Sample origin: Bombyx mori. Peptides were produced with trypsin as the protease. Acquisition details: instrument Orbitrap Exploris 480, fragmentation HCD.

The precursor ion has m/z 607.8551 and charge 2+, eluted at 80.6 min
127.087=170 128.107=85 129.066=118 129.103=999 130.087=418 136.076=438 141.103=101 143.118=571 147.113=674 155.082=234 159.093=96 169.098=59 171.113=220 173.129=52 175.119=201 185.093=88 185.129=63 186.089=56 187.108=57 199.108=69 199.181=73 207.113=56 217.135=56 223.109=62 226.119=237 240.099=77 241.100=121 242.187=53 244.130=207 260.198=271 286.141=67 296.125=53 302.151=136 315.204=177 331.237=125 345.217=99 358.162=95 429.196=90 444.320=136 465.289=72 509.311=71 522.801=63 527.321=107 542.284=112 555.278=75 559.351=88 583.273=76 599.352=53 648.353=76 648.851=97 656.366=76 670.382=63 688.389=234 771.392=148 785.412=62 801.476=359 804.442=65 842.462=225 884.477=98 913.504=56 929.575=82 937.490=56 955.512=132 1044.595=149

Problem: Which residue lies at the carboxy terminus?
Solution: Lysine, written K.

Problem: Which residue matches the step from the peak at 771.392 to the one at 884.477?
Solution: With a residue mass of 113.084, leucine or isoleucine (L/I) matches the gap of 113.085.

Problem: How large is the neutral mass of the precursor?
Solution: 1213.696 Da, the result of (m/z minus 1.00728) times 2.

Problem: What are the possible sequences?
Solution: GLDKLEDLALK (0.99)

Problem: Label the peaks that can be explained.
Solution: y1-H2O 129.103, y1-NH3 130.087, a2 143.118, y1 147.113, b2 171.113, int. LA 185.129, y2-H2O 242.187, int. DK 244.130, y2 260.198, b3 286.141, y3 331.237, int. LED 358.162, int. EDLA 429.196, y4 444.320, y8++ 465.289, b5-H2O 509.311, y9++ 522.801, b5 527.321, y5 559.351, b6 656.366, y6-H2O 670.382, y6 688.389, b7 771.392, y7 801.476, b8 884.477, y8 929.575, b9 955.512, y9 1044.595

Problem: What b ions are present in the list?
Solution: b2, b3, b5, b6, b7, b8 and b9.

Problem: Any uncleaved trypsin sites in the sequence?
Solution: The number of missed sites is 1: after K4.

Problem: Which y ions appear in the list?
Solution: y1, y2, y3, y4, y5, y6, y7, y8 and y9.